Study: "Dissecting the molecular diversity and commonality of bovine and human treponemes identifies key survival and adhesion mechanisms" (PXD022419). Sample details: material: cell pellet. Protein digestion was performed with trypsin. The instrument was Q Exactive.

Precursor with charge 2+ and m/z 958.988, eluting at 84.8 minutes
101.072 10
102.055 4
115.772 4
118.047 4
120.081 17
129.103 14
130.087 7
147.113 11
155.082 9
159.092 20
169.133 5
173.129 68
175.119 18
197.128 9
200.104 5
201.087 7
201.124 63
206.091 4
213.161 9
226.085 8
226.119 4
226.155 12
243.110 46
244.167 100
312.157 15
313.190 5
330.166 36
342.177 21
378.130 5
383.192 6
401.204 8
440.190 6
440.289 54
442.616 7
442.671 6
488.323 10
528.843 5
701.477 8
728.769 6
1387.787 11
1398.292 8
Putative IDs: {"SIEAAWDDFIDTIPVPK": "probable"}
Modified residues: none
Chemical formula: C89H133N19O28
Intensity explained: 68%
Bond coverage: 6 of 16
Protein: Uncharacterized protein (FUT82_15435, A0A0B7GUU1)
Position in protein: 235-251
What each peak is:
101.072 10 none
102.055 4 E immonium
115.772 4 none
118.047 4 none
120.081 17 F immonium
129.103 14 y1-H2O
130.087 7 y1-NH3
147.113 11 y1
155.082 9 none
159.092 20 W immonium
169.133 5 int PV-CO
173.129 68 a2
175.119 18 none
197.128 9 int PV
200.104 5 none
201.087 7 int EA
201.124 63 b2
206.091 4 none
213.161 9 none
226.085 8 none
226.119 4 none
226.155 12 y2-H2O
243.110 46 none
244.167 100 y2
312.157 15 b3-H2O
313.190 5 none
330.166 36 b3
342.177 21 none
378.130 5 int DDF
383.192 6 b4-H2O
401.204 8 b4
440.190 6 none
440.289 54 y4
442.616 7 none
442.671 6 none
488.323 10 none
528.843 5 none
701.477 8 none
728.769 6 none
1387.787 11 none
1398.292 8 none